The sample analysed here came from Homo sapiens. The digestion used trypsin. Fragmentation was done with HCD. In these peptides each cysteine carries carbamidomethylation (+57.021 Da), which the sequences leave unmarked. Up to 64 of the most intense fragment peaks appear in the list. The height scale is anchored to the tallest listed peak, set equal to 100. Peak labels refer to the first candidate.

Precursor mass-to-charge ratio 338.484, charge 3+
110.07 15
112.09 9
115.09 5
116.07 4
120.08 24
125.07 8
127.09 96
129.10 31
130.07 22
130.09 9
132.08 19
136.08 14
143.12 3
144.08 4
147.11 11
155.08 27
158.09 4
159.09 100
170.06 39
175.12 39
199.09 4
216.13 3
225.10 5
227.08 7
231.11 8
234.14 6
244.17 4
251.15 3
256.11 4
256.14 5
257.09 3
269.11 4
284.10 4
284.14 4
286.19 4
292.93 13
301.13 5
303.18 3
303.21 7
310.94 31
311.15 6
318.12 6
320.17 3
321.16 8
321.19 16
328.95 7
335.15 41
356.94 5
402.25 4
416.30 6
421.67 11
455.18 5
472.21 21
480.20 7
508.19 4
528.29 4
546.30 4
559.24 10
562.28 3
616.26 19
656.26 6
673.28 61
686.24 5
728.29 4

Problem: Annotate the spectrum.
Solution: 175.12 = y1+ +R, 335.15 = y2+ +C, 472.21 = y3+ +H, 559.24 = y4+ +S, 616.26 = y5+ +G, 673.28 = y6+ +G, 225.10 = y6+++, 155.08 = b2+ +GP, 158.09 = y1-NH3+, 318.12 = y2-NH3+, 455.18 = y3-NH3+, 656.26 = y6-NH3+, 421.67 = y7-NH3++, 127.09 = a2+, 256.14 = internal PW-CO, 284.14 = internal PW, 301.13 = internal WGG, 110.07 = immonium H, 112.09 = immonium R-NH3, 159.09 = immonium W

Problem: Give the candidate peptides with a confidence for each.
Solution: GPWGGSHCR (99%)